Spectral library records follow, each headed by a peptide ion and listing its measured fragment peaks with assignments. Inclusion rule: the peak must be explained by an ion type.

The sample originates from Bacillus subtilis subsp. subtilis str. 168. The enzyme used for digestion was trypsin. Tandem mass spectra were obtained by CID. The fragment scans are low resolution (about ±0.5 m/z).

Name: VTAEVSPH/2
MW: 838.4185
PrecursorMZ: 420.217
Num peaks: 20
156.1 3 y(1)
173.1 11 a(2)
183.1 2 b(2)-H2O
201.1 27 b(2)
253.0 4 y(2)
254.2 8 b(3)-H2O
320.1 5 y(6)++
340.1 15 y(3)
370.6 6 y(7)++
373.3 2 a(4)
401.2 15 b(4)
411.2 59 prec-H2O++
439.3 21 y(4)
472.3 2 a(5)
482.4 4 b(5)-H2O
500.3 12 b(5)
568.3 19 y(5)
639.3 100 y(6)
640.4 2 y(6) M+1
740.4 8 y(7)
Match confidence: 99%